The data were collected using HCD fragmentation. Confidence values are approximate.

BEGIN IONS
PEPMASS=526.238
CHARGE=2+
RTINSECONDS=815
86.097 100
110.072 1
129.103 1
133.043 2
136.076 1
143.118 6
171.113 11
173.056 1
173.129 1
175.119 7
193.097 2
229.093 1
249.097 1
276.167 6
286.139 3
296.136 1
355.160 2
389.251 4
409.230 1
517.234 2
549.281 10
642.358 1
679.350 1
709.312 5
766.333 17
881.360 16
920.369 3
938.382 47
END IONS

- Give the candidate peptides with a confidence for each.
  IGDGC[+57.0215]C[+57.0215]LTR
ID confidence: near certain, 99%
Close rivals: n/a

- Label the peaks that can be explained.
  - Imm-L/I, 86.097
- Imm-C(cam), 133.043
- a2, 143.118
- b2, 171.113
- internal GD, 173.056
- y1, 175.119
- y2, 276.167
- b3, 286.139
- y5(2+), 355.160
- y3, 389.251
- parent-H2O(2+), 517.234
- y4, 549.281
- y5, 709.312
- y6, 766.333
- y7, 881.360
- y8-H2O, 920.369
- y8, 938.382

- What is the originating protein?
  Thiol S-methyltransferase TMT1B (TMT1B, Q6UX53), residues 198 to 206.

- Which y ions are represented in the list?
  y1, y2, y3, y4, y5, y6, y7 and y8.

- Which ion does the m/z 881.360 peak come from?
  The peak at m/z 881.360 is assigned to y7, which represents the last 7 residues (DGCCLTR), charge 1+.